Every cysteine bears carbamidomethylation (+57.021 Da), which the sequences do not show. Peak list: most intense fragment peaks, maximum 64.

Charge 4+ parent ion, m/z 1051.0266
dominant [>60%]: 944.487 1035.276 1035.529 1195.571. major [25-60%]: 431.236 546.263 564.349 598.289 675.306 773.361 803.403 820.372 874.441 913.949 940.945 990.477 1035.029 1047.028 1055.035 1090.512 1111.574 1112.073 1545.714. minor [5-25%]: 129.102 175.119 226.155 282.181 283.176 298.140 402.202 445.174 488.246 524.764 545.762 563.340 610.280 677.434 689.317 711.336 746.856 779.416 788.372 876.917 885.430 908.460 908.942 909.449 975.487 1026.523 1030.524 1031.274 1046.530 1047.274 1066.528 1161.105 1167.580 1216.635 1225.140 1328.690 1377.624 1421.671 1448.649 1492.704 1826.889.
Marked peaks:
mz,ion
175.119,y1
431.236,y4
546.263,y5
675.306,y6
803.403,y7
402.202,y7++
874.441,y8
975.487,y9
488.246,y9++
1090.512,y10
545.762,y10++
610.280,y11++
1377.624,y13
689.317,y13++
1545.714,y15
773.361,y15++
1826.889,y18
913.949,y18++
1026.523,y20++
1055.035,y21++
1111.574,y22++
1161.105,y23++
1225.140,y24++
563.340,b5
779.416,b7
908.460,b8
1066.528,b10
1195.571,b11
598.289,b11++
1421.671,b13
711.336,b13++
1492.704,b14
746.856,b14++
820.372,b15++
876.917,b16++
940.945,b17++
990.477,b18++
1047.028,b19++
1328.690,b25++
1216.635,y24-NH3++
524.764,b10-H2O++
1167.580,a11
1035.029,prec-CH4SO++++
1046.530,prec-H2O++++
226.155,internal-PK
282.181,internal-PAL
283.176,internal-GPK
298.140,internal-PEA
445.174,internal-PEAM[Oxidation]
1035.276,prec-CH4SO++++ iso1
1035.529,prec-CH4SO++++ iso2
1112.073,y22++ iso1
Peptide call: ARVHVSEEGTEPEAM[Oxidation]LQVLGPKPALPAGTEDTAKEDAANR
Conf.: 99%
Modified residues: oxidation on M15; Precursor mass error: +0.4 ppm; Matched intensity: 82%; Backbone bonds with an ion: 25 of 39; From protein: Gelsolin (GSN, P06396); Residues: 256-295; Neutral mass: 4200.077 Da; Residues the ladder does not order: A1-V5, S6-E7, G9-T10, P12-E13, P21-K22, P23-L25, P26-A27, G28-T29, A37-N39

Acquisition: Species: Homo sapiens. Proteins were cut into peptides with trypsin. For these spectra the fragmentation method was HCD.